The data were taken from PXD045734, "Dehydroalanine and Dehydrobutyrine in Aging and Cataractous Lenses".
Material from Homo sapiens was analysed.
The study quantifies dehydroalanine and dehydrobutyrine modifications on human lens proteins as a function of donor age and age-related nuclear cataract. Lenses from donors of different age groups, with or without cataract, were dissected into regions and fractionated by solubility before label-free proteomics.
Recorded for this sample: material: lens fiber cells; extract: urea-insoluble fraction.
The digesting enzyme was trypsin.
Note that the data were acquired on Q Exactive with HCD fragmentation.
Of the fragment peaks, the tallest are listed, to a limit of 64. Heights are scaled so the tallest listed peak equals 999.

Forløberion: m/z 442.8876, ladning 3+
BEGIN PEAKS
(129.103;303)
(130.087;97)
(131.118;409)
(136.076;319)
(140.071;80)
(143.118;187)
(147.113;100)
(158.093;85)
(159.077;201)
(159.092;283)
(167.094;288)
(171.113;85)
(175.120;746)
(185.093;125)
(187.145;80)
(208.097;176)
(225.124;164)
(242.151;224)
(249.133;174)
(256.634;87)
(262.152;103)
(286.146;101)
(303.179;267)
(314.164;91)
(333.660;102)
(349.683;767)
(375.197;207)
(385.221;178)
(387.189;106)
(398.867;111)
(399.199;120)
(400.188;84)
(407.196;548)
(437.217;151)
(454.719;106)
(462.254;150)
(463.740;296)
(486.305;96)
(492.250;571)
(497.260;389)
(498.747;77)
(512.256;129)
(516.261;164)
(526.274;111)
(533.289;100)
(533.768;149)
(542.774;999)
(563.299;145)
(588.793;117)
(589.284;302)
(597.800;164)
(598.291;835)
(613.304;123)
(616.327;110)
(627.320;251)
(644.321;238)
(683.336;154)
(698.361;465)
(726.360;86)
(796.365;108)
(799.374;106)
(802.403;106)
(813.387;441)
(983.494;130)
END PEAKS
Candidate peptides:
- IRDMQWH[Carbamidomethyl]QR, probable, 90%
Modifications: carbamidomethylation on H7
Molecular formula: C56H87N21O15S
Calculated mass: 1325.6411 Da
Precursor mass error: -0.1 ppm
Bonds covered: 6 of 8
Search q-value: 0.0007
Species: Homo sapiens
Observed mass: 1325.641 Da
Order not shown by the fragments: I1-D3
Assignments:
| m/z | ion |
|---|---|
| 175.12 | y1 |
| 303.18 | y2 |
| 497.26 | y3 |
| 249.13 | y3 2+ |
| 683.34 | y4 |
| 385.22 | b3 |
| 516.26 | b4 |
| 644.32 | b5 |
| 158.09 | y1-NH3 |
| 333.66 | y4-NH3 2+ |
| 616.33 | a5 |
| 437.22 | p-NH3 3+ |
| 159.09 | imm W |